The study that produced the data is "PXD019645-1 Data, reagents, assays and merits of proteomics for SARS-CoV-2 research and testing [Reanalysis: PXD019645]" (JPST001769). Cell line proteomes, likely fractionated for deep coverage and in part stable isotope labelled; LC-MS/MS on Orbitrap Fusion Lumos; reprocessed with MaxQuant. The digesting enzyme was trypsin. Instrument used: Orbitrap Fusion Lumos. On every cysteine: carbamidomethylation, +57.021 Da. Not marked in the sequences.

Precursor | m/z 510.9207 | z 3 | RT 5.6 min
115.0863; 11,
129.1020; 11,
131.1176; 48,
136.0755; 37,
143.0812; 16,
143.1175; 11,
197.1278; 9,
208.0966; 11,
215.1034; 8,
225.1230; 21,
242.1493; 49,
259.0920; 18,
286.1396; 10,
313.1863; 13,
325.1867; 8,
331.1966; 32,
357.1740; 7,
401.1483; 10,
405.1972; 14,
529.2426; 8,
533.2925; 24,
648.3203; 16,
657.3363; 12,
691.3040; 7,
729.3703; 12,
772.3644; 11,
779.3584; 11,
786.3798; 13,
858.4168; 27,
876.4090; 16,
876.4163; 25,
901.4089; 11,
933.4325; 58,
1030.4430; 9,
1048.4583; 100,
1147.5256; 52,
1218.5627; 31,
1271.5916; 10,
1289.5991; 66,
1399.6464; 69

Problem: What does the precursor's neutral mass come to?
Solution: First m/z − 1.00728, then × 3: 1529.740 Da.

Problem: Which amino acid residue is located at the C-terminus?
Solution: Glutamate [E].

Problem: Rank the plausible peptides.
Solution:
- LQAAVDGPMDKKEE (prob. 99%)

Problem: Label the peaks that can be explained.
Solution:
- internal AA-CO, 115.0863
- internal AA, 143.0812
- internal VD, 215.1034
- b(2)-NH3, 225.1230
- b(2), 242.1493
- y(2)-H2O, 259.0920
- internal AVD, 286.1396
- b(3), 313.1863
- internal AAVD, 357.1740
- internal DGPM, 401.1483
- y(3), 405.1972
- y(4), 533.2925
- y(5), 648.3203
- y(6), 779.3584
- y(7), 876.4163
- y(8), 933.4325
- y(9)-H2O, 1030.4430
- y(9), 1048.4583
- y(10), 1147.5256
- y(11), 1218.5627
- y(12)-H2O, 1271.5916
- y(12), 1289.5991
- y(13)-H2O, 1399.6464

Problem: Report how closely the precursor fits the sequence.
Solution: Theory gives m/z 510.9205; the error is then +0.5 ppm.

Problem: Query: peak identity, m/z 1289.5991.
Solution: The m/z 1289.5991 peak is y(12), meaning the last 12 residues (AAVDGPMDKKEE), charge 1+.